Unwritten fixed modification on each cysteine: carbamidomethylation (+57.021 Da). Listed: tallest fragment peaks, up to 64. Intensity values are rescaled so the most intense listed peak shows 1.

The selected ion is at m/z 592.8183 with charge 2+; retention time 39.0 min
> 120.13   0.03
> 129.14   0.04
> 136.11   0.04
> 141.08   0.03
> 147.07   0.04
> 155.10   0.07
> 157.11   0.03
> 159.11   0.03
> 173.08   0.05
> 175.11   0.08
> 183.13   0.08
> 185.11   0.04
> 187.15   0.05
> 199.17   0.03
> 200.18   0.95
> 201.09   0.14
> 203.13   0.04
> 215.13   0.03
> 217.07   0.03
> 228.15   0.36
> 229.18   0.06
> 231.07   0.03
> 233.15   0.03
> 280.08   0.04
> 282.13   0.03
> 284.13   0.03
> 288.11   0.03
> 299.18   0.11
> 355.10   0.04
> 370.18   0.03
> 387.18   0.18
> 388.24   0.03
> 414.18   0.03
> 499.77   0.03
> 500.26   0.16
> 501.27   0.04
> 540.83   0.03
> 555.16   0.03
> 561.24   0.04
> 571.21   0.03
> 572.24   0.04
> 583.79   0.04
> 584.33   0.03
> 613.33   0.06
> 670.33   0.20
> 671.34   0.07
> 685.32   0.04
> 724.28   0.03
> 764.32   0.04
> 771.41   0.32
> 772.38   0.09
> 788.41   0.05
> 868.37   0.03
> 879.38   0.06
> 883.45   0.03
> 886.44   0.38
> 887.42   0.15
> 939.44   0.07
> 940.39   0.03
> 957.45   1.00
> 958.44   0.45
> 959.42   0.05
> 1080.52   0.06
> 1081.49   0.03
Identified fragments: y1 175.11, y3 387.18, y4 500.26, y5 613.33, y6 670.33, y7 771.41, y8 886.44, y9 957.45, b2 228.15, b3 299.18, b4 414.18, b6 572.24, b7 685.32, y1-18 157.11, y3-17 370.18, y8-18 868.37, y9-18 939.44, b3-17 282.13, b6-17 555.16, a2 200.18, precursor-18^2 583.79, y3 iso1 388.24, y4 iso1 501.27, y6 iso1 671.34, y7 iso1 772.38, y8 iso1 887.42, y9 iso1 958.44
Call: NIADTGILPDR
Chance of being right: 99%
PTMs: none
Share of listed intensity explained: 76%
Cleavages seen: 8 of 10
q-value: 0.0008
Neutral mass: 1183.622 Da
Order not fixed by the main ion series: N1-I2, P9-D10

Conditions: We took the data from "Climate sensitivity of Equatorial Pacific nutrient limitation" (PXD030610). Experimental condition: organism: marine plankton community; material: filtered near-surface seawater particles. Cleavage enzyme: trypsin. The experiment used Orbitrap Fusion as its mass spectrometer. Fragment tolerance: 0.5 m/z.